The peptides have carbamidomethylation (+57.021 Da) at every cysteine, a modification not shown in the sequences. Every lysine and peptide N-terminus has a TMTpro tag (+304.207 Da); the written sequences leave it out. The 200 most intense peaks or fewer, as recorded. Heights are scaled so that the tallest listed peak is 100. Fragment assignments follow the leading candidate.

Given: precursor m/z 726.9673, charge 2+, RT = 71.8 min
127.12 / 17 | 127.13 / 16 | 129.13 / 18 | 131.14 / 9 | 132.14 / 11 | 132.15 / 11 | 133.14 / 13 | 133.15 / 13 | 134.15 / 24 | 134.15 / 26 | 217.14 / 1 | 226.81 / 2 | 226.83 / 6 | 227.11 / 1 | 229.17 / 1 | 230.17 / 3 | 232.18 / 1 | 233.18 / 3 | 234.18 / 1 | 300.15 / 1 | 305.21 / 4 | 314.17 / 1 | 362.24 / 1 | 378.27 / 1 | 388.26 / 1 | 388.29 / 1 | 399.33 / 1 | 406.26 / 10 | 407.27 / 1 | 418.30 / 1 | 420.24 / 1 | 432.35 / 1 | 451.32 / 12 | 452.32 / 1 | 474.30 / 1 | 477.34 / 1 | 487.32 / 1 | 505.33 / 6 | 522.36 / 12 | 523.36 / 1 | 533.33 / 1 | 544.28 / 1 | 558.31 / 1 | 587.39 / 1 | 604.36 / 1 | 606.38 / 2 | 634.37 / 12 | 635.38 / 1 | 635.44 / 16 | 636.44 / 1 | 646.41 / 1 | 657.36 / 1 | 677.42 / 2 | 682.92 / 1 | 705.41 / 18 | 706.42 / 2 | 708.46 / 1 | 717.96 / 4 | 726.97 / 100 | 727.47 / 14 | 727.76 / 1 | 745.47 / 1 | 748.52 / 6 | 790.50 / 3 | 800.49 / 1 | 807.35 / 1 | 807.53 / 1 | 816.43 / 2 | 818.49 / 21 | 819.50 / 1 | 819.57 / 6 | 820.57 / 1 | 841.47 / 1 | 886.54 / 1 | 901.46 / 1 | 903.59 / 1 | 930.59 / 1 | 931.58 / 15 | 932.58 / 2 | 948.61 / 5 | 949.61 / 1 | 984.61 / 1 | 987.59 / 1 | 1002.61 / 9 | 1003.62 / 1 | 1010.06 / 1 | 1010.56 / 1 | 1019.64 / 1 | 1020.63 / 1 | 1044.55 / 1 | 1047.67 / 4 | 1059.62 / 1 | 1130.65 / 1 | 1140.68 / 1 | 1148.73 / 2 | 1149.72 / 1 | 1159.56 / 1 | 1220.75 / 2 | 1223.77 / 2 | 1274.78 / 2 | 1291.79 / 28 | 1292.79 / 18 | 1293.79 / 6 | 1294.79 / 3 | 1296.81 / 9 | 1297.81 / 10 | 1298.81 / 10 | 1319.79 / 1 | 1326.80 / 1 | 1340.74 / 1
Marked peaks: tag reporter (127.12), tag reporter (127.13), tag reporter (129.13), tag reporter (131.14), tag reporter (132.14), tag reporter (132.15), tag reporter (133.14), tag reporter (133.15), tag reporter (134.15), tag reporter (134.15), internal-VEA (300.15), whole tag (305.21), internal-EAI (314.17), a(1) (378.27), b(1) (406.26), b(1) isotope (407.27), y(1) (451.32), y(1) isotope (452.32), a(2) (477.34), b(2)-H2O (487.32), b(2) (505.33), y(2) (522.36), y(2) isotope (523.36), a(3) (606.38), b(3) (634.37), b(3) isotope (635.38), y(3) (635.44), y(3) isotope (636.44), a(4) (677.42), b(4) (705.41), b(4) isotope (706.42), precursor-H2O^2 (717.96), precursor^2 (726.97), precursor^2 isotope (727.47), y(4) (748.52), a(5) (790.50), b(5)-H2O (800.49), b(5) (818.49), b(5) isotope (819.50), y(5) (819.57), y(5) isotope (820.57), a(6) (903.59), y(6)-H2O (930.59), b(6) (931.58), b(6) isotope (932.58), y(6) (948.61), y(6) isotope (949.61), b(7)-H2O (984.61), b(7) (1002.61), b(7) isotope (1003.62), y(7) (1047.67)
First choice: TVEAILAK (confidence 0.99)
Modifications: only the fixed ones; Elemental formula: C54[13C]14H119N11[15N]4O18; Backbone bonds with an ion: 7 of 7; Species: Bdellovibrio bacteriovorus; Observed mass: 1451.920 Da
Another precursor seems to contribute: DIIVSGLK [z=2] - b(2) (533.33), b(3) (646.41), y(4) (708.46), b(4) (745.47), y(5) (807.53)

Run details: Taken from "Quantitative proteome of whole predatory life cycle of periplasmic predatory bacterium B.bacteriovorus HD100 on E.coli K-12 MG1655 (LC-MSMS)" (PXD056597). The specimen is from Bdellovibrio bacteriovorus HD100. The sample: strain: HD100 and K-12 MG1655; material: cell pellet; genotype: wild type; medium: Ca/HEPES buffer. The proteins were cleaved with trypsin. Data acquired on Orbitrap Fusion Lumos.